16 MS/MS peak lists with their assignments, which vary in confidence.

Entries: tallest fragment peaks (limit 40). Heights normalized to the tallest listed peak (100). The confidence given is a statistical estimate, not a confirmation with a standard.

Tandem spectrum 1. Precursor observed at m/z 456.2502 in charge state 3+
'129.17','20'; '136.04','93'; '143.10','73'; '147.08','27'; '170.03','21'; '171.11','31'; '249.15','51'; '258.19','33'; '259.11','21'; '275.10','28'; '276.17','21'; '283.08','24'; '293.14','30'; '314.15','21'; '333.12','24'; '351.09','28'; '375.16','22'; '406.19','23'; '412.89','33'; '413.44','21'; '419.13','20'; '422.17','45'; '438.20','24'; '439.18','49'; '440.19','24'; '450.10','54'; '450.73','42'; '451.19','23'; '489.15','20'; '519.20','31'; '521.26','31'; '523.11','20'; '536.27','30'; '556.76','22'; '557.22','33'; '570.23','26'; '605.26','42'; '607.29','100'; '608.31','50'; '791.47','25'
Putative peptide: GLLYEAIANFQK, 99%
Mass error: -0.4 ppm; Cleavages seen: 7 of 11; Source protein: Glycosyl transferase, family 2 (Tery_1492, Q115P5); Residues: 128-139; Order not fixed by the main ion series: G1-L2, L3-E5, A6-I7
Fragment assignments:
y_1 147.08
y_2 275.10
y_3 422.17
y_4 536.27
y_5 607.29
y_7 791.47
b_2 171.11
a_2 143.10
y_1-H2O or y_2-H2O(2+) 129.17
Y immonium 136.04
y_5 iso1 608.31

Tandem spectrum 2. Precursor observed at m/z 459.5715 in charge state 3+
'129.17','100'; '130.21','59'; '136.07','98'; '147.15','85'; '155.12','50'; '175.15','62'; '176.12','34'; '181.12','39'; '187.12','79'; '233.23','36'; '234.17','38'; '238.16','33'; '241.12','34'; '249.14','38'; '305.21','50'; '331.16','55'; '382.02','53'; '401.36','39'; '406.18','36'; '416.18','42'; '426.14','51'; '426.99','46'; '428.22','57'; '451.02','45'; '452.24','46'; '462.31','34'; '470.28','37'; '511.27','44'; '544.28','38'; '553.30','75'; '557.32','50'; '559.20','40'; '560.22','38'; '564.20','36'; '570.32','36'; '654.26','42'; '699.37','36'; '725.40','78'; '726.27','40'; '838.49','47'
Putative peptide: LC(+57.02)QHLATFTGTK, 99%
Mass error: +0.6 ppm; Cleavages seen: 6 of 11; Source protein: Endonuclease MutS2 (mutS2, Q10ZB7); Residues: 15-26; Order not fixed by the main ion series: L1-H4, A6-T7, G10-T11
Fragment assignments:
y_1 147.15
y_3 305.21
y_4 406.18
y_5 553.30
y_7 725.40
y_8 838.49
y_1-H2O 129.17
y_7 iso1 726.27

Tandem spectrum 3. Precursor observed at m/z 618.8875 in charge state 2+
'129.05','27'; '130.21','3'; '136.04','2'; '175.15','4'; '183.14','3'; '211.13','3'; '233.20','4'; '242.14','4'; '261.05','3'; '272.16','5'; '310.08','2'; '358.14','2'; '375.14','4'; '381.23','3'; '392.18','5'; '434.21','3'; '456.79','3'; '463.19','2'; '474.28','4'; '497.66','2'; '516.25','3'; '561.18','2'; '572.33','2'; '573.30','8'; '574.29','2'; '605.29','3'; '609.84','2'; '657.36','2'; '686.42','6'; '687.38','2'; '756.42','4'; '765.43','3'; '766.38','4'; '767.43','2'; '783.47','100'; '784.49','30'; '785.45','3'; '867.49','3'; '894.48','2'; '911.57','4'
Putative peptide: (-17.03)-QTLKPLVVSLR, 99%
Mass error: +0.2 ppm; Cleavages seen: 7 of 10; Source protein: 4-hydroxy-3-methylbut-2-en-1-yl diphosphate synthase (ferredoxin) (ispG, Q10W70); Residues: 157-167; Order not fixed by the main ion series: Q1-L3, S9-L10
Fragment assignments:
y_1 175.15
y_3 375.14
y_4 474.28
y_5 573.30
y_6 686.42
y_7 783.47
y_7(2+) 392.18
y_8 911.57
y_3-NH3 358.14
y_7-H2O 765.43
y_7-NH3 766.38
y_8-NH3 894.48
precursor-H2O(2+) 609.84
y_5 iso1 574.29
y_6 iso1 687.38
y_7-NH3 iso1 767.43
y_7 iso1 784.49

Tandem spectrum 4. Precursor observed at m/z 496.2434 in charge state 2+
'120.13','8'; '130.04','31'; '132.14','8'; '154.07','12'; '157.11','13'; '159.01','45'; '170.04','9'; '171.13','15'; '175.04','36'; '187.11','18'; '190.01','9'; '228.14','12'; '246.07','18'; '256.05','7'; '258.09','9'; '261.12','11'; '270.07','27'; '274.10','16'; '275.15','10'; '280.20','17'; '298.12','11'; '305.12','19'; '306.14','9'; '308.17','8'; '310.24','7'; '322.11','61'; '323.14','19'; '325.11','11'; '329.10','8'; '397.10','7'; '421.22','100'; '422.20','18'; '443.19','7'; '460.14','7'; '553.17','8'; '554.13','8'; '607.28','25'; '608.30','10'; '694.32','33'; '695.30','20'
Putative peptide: (-17.03)-QWSWVFR, 99%
Mass error: +1.1 ppm; Cleavages seen: 5 of 6; Source protein: Cytochrome c oxidase subunit 2 (Tery_0278, Q119R4); Residues: 157-163; Order not fixed by the main ion series: Q1-W2
Fragment assignments:
y_1 175.04
y_2 322.11
y_3 421.22
y_4 607.28
y_5 694.32
b_2 298.12
y_1-H2O 157.11
y_2-NH3 305.12
b_4-H2O 553.17
a_2 270.07
F immonium 120.13
W immonium 159.01
y_3 iso1 422.20
y_4 iso1 608.30
y_5 iso1 695.30

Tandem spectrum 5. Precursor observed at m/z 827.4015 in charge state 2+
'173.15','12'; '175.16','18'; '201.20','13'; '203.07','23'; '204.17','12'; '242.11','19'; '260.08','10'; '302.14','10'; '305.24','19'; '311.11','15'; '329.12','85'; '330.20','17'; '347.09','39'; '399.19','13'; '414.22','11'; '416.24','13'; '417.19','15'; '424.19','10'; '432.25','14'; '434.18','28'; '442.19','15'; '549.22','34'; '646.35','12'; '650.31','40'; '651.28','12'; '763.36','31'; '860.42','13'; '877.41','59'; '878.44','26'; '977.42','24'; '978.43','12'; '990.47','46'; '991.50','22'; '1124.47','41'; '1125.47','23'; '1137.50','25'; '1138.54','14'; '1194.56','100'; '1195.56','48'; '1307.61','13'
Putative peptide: DSGSIGFINLTDETGK, 99%
Mass error: -0.5 ppm; Cleavages seen: 12 of 15; Source protein: Lysine--tRNA ligase (lysS, Q112I8); Residues: 76-91; Order not fixed by the main ion series: D1-S2, T14-K16
Fragment assignments:
y_3 305.24
y_4 434.18
y_5 549.22
y_6 650.31
y_7 763.36
y_8 877.41
y_9 990.47
y_10 1137.50
y_11 1194.56
y_12 1307.61
b_2 203.07
b_3 260.08
b_4 347.09
y_4-H2O 416.24
y_4-NH3 417.19
y_8-NH3 860.42
b_3-H2O 242.11
b_4-H2O 329.12
b_5-H2O 442.19
b_7-H2O 646.35
a_2 175.16
a_5 432.25
y_6 iso1 651.28
y_8 iso1 878.44
y_9 iso1 991.50
y_10 iso1 1138.54
y_11 iso1 1195.56

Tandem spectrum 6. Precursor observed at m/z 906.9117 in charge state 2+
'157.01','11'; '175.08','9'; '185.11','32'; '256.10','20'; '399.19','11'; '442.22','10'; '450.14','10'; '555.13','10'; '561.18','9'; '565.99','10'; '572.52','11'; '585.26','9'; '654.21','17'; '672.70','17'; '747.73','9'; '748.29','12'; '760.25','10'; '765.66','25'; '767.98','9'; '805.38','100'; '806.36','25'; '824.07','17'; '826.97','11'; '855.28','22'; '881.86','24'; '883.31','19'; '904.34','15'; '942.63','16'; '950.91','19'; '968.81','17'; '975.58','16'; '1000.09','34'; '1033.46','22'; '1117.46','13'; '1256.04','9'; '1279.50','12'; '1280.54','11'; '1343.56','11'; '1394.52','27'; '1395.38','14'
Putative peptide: LAAVDYM(+15.99)EVPEEMGSR, 99%
Mass error: +1.0 ppm; Cleavages seen: 8 of 15; Source protein: DSH-like (Tery_3461, Q10YX1); Residues: 614-629; Order not fixed by the main ion series: L1-A2, V4-D5, Y6-M7, P10-E12, M13-S15
Fragment assignments:
y_1 175.08
y_4 450.14
y_7 805.38
y_8 904.34
y_9 1033.46
y_11 1343.56
b_2 185.11
b_3 256.10
y_5-H2O 561.18
a_5 442.22
y_1-H2O or a_2 157.01
y_7 iso1 806.36

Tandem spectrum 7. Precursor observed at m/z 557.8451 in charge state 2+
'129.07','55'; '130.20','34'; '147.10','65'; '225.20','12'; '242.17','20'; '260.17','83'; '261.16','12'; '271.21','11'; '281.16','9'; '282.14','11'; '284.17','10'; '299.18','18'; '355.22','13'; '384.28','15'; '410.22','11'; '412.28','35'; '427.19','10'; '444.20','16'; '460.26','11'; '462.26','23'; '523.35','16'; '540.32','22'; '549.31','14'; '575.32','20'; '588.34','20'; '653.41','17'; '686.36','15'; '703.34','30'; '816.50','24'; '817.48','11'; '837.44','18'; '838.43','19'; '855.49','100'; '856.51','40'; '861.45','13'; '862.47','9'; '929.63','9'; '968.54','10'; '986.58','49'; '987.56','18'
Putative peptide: KGLIQISDIK, 99%
Mass error: -0.1 ppm; Cleavages seen: 8 of 9; Source protein: Aspartyl/glutamyl-tRNA(Asn/Gln) amidotransferase subunit B (gatB, Q10XY9); Residues: 427-436; Order not fixed by the main ion series: S7-D8
Fragment assignments:
y_1 147.10
y_2 260.17
y_4 462.26
y_5 575.32
y_6 703.34
y_7 816.50
y_8 929.63
y_9 986.58
b_3 299.18
b_4 412.28
b_5 540.32
b_6 653.41
b_8 855.49
b_9 968.54
y_1-H2O 129.07
y_2-H2O 242.17
y_4-H2O 444.20
y_6-NH3 686.36
b_3-H2O 281.16
b_3-NH3 282.14
b_5-NH3 523.35
b_8-H2O 837.44
b_8-NH3 838.43
a_3 271.21
a_4 384.28
y_7 iso1 817.48
b_8 iso1 856.51
y_9 iso1 987.56

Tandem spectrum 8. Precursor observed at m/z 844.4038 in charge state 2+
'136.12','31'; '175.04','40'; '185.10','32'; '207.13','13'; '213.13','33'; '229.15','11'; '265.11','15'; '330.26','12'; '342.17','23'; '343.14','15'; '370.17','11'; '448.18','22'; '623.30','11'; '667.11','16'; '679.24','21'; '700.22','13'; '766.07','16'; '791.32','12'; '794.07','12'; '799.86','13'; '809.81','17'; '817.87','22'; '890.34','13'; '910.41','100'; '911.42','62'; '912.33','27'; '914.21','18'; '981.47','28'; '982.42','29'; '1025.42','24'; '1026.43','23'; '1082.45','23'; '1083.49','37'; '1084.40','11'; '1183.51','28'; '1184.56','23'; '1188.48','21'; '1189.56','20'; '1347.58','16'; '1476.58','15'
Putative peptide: IVEYTTAPLC(+57.02)SYDR, 99%
Mass error: +0.4 ppm; Cleavages seen: 8 of 13; Source protein: Glutamate--cysteine ligase, putative (Tery_0242, Q119U6); Residues: 42-55; Order not fixed by the main ion series: I1-V2, P8-L9, C10-D13
Fragment assignments:
y_1 175.04
y_5 700.22
y_7 910.41
y_8 981.47
y_9 1082.45
y_10 1183.51
b_2 213.13
b_3 342.17
a_2 185.10
a_6 679.24
Y immonium 136.12
y_7 iso1 911.42
y_10 iso1 1184.56

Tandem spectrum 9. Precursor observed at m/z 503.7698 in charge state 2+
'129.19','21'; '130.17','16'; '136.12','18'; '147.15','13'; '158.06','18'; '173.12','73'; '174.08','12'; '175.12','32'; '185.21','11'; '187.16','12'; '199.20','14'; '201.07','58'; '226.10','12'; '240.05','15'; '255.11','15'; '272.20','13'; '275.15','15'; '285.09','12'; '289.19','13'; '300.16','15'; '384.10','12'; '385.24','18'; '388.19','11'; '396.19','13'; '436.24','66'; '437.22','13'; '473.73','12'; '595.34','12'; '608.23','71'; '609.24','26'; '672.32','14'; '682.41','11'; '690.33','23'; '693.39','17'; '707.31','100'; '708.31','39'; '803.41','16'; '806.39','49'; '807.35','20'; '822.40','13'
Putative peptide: SLVVGDFNR, 99%
Mass error: +0.7 ppm; Cleavages seen: 6 of 8; Source protein: Na-Ca exchanger/integrin-beta4 (Tery_1773, Q114P1); Residues: 219-227; Order not fixed by the main ion series: S1-L2, G5-D6
Fragment assignments:
y_1 175.12
y_2 289.19
y_3 436.24
y_5 608.23
y_6 707.31
y_7 806.39
b_2 201.07
b_3 300.16
y_1-NH3 158.06
a_2 173.12
a_3 272.20
y_6-NH3 or a_7 690.33
y_3 iso1 437.22
y_5 iso1 609.24
y_6 iso1 708.31
y_7 iso1 807.35

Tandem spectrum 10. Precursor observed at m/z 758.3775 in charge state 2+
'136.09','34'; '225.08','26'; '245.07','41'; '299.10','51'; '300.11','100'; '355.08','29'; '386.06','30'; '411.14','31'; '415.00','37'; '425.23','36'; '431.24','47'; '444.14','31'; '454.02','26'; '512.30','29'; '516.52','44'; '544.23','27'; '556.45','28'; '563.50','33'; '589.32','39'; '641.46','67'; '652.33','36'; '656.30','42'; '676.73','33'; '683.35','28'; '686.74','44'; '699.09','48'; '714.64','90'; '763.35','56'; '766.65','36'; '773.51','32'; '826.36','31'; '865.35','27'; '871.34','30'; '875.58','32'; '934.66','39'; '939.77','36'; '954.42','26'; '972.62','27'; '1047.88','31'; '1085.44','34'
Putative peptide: SVLMITGTDEHGQK, 90%
Mass error: +0.4 ppm; Cleavages seen: 4 of 13; Source protein: Methionine--tRNA ligase (metG, Q114L1); Residues: 48-61; Order not fixed by the main ion series: S1-L3, G7-K14
Fragment assignments:
y_8 871.34
y_9 972.62
y_10 1085.44
b_3 300.11
b_4 431.24
b_5 544.23
y_9-H2O 954.42

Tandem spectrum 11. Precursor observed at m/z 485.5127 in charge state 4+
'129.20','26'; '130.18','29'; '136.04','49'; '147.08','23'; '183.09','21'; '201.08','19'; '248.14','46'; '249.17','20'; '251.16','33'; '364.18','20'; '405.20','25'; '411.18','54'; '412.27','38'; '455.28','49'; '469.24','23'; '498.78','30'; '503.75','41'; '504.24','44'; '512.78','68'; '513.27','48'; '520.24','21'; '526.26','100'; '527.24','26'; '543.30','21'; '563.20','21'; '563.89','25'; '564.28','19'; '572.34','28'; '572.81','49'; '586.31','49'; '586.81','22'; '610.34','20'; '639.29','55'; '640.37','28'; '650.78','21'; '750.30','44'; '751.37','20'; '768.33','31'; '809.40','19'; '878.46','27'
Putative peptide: KSNQLRPISFELDYTK, 99%
Mass error: +0.3 ppm; Cleavages seen: 9 of 15; Source protein: Ribonuclease PH (rph, Q113J5); Residues: 10-25; Order not fixed by the main ion series: K1-R6, P7-I8
Fragment assignments:
y_1 147.08
y_2 248.14
y_3 411.18
y_4 526.26
y_5 639.29
y_6 768.33
b_6(2+) 364.18
b_8(2+) 469.24
b_9(2+) 512.78
b_10(2+) 586.31
b_11(2+) 650.78
b_9-H2O(2+) 503.75
a_5 543.30
Y immonium 136.04
y_4 iso1 527.24
y_5 iso1 640.37

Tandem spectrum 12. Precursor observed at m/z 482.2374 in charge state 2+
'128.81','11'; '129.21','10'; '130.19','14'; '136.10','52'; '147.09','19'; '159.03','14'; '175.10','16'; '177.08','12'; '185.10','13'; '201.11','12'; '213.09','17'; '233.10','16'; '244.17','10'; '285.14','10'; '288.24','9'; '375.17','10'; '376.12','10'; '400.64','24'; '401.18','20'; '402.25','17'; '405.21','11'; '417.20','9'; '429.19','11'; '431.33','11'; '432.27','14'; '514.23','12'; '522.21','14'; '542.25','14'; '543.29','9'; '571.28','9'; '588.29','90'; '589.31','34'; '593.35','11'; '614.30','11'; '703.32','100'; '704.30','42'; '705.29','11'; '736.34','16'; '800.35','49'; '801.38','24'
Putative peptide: YPDWNLR, 99%
Mass error: -0.8 ppm; Cleavages seen: 6 of 6; Source protein: Glycosyl transferase, family 2 (Tery_3434, Q10YZ7); Residues: 131-137; Order not fixed by the main ion series: none
Fragment assignments:
y_1 175.10
y_2 288.24
y_3 402.25
y_4 588.29
y_5 703.32
y_6 800.35
y_6(2+) 400.64
b_3 376.12
y_4-NH3 571.28
a_2 233.10
W immonium 159.03
y_4 iso1 589.31
y_5 iso1 704.30
y_6 iso1 801.38

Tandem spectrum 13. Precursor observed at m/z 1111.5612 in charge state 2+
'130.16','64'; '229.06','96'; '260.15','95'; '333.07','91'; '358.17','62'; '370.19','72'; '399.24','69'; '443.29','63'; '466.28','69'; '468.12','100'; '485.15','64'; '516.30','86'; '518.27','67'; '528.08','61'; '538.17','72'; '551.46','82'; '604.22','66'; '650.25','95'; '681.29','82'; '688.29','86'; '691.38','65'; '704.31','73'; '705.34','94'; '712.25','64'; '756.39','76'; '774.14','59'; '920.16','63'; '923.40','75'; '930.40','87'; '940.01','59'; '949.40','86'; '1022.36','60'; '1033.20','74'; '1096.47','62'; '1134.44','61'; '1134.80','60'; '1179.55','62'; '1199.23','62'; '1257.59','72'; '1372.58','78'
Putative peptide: KQISSFVFTGEFGQTASFIQ, 60%
Fragment assignments:
y_2 260.15
b_3 370.19
b_6 691.38
a_2 229.06

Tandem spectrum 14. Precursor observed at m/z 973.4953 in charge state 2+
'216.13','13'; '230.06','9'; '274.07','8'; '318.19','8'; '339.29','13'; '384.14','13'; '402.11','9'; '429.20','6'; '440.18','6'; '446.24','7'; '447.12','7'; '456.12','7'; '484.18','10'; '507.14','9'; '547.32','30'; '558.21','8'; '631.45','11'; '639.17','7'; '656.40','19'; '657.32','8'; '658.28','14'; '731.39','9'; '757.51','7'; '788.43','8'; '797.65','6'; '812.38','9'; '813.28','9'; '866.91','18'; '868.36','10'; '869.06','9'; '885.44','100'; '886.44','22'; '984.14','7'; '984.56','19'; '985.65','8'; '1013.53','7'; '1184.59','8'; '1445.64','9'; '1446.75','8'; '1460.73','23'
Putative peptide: GESQVSSSSIVPLQTQGNK, 99%
Mass error: +0.4 ppm; Cleavages seen: 10 of 18; Source protein: Amino acid adenylation domain (Tery_2968, Q110E8); Residues: 1054-1072; Order not fixed by the main ion series: G1-S3, S9-I10, L13-Q14, G17-K19
Fragment assignments:
y_3 318.19
y_4 446.24
y_5 547.32
y_7 788.43
y_8 885.44
y_9 984.56
y_11 1184.59
y_14 1445.64
b_3 274.07
b_4 402.11
y_4-NH3 429.20
y_8-NH3 868.36
b_4-H2O 384.14
b_5-NH3 484.18
b_7-NH3 or y_6-NH3 658.28
y_8 iso1 886.44
y_9 iso1 985.65
y_14 iso1 1446.75

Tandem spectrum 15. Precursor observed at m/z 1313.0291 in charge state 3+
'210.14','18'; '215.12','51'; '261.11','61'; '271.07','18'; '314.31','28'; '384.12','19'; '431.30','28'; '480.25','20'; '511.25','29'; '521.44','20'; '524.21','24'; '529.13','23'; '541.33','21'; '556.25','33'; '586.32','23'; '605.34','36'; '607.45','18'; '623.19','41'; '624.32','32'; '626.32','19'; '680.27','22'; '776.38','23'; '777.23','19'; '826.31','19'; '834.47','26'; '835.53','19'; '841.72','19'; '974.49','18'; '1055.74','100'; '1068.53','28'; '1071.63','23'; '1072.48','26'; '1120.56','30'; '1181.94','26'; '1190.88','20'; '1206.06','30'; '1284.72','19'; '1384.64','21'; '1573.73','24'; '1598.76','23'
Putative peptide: TLVLNVGYSKPVEM(+15.99)PAPEGINIAVENNTNVIVNGINK, 60%
Fragment assignments:
y_2 261.11
y_4 431.30
y_10 1071.63
y_15 1598.76
b_2 215.12
b_3 314.31
b_5 541.33
b_23(2+) 1206.06
y_6-H2O 626.32
b_5-NH3 524.21

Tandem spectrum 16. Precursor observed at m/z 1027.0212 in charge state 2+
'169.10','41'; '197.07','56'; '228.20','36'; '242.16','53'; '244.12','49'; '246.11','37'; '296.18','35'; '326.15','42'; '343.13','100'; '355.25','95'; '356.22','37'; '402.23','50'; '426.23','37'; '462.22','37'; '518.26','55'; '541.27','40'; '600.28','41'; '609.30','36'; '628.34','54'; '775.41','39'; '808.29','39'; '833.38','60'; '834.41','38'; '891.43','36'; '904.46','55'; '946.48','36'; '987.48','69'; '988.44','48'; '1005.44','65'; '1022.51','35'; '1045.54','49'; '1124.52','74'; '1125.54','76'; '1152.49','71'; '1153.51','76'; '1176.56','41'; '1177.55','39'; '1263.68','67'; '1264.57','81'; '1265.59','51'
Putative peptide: NEVLSFVNQGLQDFSISR, 90%
Mass error: +0.1 ppm; Cleavages seen: 6 of 17; Source protein: Methionine--tRNA ligase (metG, Q114L1); Residues: 196-213; Order not fixed by the main ion series: N1-E2, L4-V7, N8-Q9, G10-D13, S15-R18
Fragment assignments:
y_4 462.22
y_5 609.30
y_9 1022.51
y_11 1264.57
b_2 244.12
b_3 343.13
b_3-NH3 326.15
y_11 iso1 1265.59

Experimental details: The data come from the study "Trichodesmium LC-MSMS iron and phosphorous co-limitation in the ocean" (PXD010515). Material from Trichodesmium erythraeum IMS101 was analysed. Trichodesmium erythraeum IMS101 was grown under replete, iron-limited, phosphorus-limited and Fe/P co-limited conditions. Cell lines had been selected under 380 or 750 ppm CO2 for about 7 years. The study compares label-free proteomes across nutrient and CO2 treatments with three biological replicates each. Sample conditions: strain: IMS101. enzyme=trypsin. The peptides were measured on Orbitrap Fusion. Fragments were measured at unit resolution, so match them within 0.5 m/z.